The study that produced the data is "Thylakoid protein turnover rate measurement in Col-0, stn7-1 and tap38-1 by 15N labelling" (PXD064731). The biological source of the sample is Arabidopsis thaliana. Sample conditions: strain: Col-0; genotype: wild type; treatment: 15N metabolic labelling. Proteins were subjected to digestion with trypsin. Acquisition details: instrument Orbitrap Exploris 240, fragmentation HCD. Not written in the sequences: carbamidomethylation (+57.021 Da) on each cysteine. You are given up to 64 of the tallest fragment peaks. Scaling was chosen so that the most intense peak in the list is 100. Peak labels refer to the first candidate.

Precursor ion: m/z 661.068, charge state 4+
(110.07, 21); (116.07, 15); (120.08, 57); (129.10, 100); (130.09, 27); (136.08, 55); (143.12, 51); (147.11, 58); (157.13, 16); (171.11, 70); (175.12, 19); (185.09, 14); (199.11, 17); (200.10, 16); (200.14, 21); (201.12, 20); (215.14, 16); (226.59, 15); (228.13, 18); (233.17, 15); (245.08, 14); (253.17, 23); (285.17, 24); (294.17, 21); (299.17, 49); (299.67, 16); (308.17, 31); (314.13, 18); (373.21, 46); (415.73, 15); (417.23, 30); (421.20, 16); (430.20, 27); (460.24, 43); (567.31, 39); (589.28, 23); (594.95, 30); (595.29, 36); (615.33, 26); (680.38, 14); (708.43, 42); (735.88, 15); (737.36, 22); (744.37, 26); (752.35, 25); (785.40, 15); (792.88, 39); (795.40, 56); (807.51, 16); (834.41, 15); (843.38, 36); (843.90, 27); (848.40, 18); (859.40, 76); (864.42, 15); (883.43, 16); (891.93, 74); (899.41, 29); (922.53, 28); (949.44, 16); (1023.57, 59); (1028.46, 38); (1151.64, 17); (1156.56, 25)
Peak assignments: [(147.11, "y1+ +K"), (373.21, "y3+ +PE"), (460.24, "y4+ +S"), (589.28, "y5+ +E"), (752.35, "y6+ +Y"), (899.41, "y7+ +F"), (1028.46, "y8+ +E"), (1156.56, "y9+ +K"), (792.88, "y13++"), (891.93, "y15++ +PT"), (594.95, "y15+++"), (949.44, "y16++ +D"), (417.23, "b3+ +IRM[Oxidation]"), (615.33, "b5+ +PT"), (308.17, "b5++"), (744.37, "b6+ +E"), (859.40, "b7+ +D"), (430.20, "b7++"), (129.10, "y1-H2O+"), (130.09, "y1-NH3+"), (834.41, "y14-H2O++"), (883.43, "y15-NH3++"), (253.17, "b2-NH3+"), (299.17, "b5-H2O++"), (680.38, "b6-CH4SO+"), (795.40, "b7-CH4SO+"), (421.20, "b7-H2O++"), (185.09, "int SP"), (199.11, "int PT"), (245.08, "int ED"), (314.13, "int DPT"), (120.08, "immonium F"), (136.08, "immonium Y"), (595.29, "y15+++ M+1")]
Match: IRM[Oxidation]PTEDPTDEALKEFYESPEK
Est. probability: 99%
Elemental formula: C115H177N27O42S
Calculated mass: 2640.2265 Da
Matched intensity: 62%
Cleavages seen: 13 of 21
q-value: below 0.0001
Measured neutral mass: 2640.243 Da
Further peaks fit a co-eluting peptide: VAQTDVAYTLIK [z=2] - b2+ 171.11, y6+ 708.43, y8+ 922.53, y9+ 1023.57, y10+ 1151.64